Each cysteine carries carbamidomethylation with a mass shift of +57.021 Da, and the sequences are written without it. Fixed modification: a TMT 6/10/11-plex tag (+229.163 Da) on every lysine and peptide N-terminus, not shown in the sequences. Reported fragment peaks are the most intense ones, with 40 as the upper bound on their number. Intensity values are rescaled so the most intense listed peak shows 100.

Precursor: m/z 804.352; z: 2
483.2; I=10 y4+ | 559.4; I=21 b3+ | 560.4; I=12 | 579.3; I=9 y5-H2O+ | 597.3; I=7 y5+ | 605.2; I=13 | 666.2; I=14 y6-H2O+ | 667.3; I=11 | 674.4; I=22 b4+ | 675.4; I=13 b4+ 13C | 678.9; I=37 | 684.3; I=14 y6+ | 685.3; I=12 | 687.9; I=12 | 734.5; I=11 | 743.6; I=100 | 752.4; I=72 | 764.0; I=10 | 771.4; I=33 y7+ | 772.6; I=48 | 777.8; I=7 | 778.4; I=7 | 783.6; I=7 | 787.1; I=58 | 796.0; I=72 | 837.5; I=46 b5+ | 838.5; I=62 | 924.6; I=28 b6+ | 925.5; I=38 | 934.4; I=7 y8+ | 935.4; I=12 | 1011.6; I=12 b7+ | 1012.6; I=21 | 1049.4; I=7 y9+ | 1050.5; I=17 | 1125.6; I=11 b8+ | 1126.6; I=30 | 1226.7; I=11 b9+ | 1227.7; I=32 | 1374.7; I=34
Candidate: DTLDYSSNTM(+15.99)ES
ID confidence: 0.99
PTMs: oxidation on M10 | Calculated monoisotopic mass: 1606.6871 Da | Explained intensity: 27% | Bond coverage: 7 of 11 | Species: Homo sapiens | Neutral mass: 1606.689 Da | Termini: one end was not made by the enzyme | Residues whose order the peaks leave open: D1-L3, M10-S12

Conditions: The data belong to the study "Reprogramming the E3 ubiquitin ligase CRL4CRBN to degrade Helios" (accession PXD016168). Organism: Homo sapiens. Recorded for this sample: run type: fraction series; strain: Jurkat; material: cells; health: T-cell acute lymphoblastic leukemia cell line; time: 4 hours; tmt channels: vehicle (DMSO) x3, ALV1 1 µM, ALV2 1 µM; fraction: 11. Protease: trypsin. Spectra were acquired by CID fragmentation; the instrument was Orbitrap Fusion Lumos. Expect fragment mass errors of up to 0.5 m/z.